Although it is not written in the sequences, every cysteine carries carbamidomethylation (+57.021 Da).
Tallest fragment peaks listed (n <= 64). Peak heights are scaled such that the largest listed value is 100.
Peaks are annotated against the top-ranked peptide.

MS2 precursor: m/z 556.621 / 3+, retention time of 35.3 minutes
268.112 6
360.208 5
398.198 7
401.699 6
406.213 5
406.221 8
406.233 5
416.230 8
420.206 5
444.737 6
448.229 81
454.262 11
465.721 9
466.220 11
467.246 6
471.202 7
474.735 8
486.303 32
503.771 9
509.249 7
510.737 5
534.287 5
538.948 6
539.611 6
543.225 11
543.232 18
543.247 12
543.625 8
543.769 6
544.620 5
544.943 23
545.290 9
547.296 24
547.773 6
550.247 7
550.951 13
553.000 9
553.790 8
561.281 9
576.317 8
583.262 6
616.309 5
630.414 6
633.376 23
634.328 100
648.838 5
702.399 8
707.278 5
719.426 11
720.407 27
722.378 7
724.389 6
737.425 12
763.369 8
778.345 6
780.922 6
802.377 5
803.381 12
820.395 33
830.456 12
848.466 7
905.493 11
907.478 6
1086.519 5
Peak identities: y3 at 448.229, y4 at 547.296, y5 at 634.328, y6 at 763.369, y7 at 820.395, y8++ at 474.735, b4 at 486.303, b5 at 633.376, b6 at 720.407, b7 at 848.466, b8 at 905.493, b10++ at 561.281, y5-H2O at 616.309, y7-H2O at 802.377, y7-H2O++ at 401.699, y8-H2O++ at 465.721, y8-NH3++ at 466.220, y10-NH3++ at 583.262, b6-H2O at 702.399, b7-H2O at 830.456, b8-NH3++ at 444.737, b9-NH3++ at 509.249, prec-NH3+++ at 550.951
Candidate: KPFLFSQGESVWSR (prob. 0.99)
Calculated monoisotopic mass: 1666.8467 Da; Matched intensity: 58%; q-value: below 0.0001; Neutral mass: 1666.841 Da; Stretches of unproven order: K1-L4, W12-R14

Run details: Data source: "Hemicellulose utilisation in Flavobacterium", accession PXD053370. The sample comes from Flavobacterium sp. F52. Recorded for this sample: strain: DSM2064 (UW101); material: whole cells; medium: minimal A medium with xyloglucan. Digestion of the proteins employed trypsin. The data come from Orbitrap Fusion.